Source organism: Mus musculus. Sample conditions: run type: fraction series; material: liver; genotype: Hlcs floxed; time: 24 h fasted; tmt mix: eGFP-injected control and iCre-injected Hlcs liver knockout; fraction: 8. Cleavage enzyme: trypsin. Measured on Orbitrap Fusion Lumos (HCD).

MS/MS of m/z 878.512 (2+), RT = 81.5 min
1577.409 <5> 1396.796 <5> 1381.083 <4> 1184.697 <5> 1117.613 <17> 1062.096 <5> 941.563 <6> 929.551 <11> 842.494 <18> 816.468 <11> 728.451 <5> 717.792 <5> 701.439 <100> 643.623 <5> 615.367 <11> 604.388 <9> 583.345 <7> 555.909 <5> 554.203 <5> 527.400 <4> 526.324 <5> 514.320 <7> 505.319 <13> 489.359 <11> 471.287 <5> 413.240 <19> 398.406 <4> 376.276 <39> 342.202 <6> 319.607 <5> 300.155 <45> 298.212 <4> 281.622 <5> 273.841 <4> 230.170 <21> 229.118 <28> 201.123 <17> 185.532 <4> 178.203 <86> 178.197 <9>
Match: DLAILLGMLDPVEK(tmt)
Confidence in the match: secure
Modifications: a TMT 6/10/11-plex tag on K14; Elemental formula: C77[13C]4H139N16[15N]O23S; Calculated mass: 1755.0055 Da; Share of listed intensity explained: 58%; Cleavages seen: 11 of 13; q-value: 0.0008; From protein: Peroxiredoxin-6 (Prdx6, O08709); Location: 109-122; Species: Mus musculus; Neutral mass: 1755.009 Da; Stretches of unproven order: D1-L2, G7-M8
What each peak is: y_4 = 701.439 | b_3 = 300.155 | y_1 = 376.276 | b_2 = 229.118 | intact tag = 230.170 | b_4 = 413.240 | y_8 = 1117.613 | a_2 = 201.123 | y_2 = 505.319 | y_6 = 929.551 | y_5 = 816.468 | y_3 = 604.388 | b_5 = 526.324 | internal-LAI = 298.212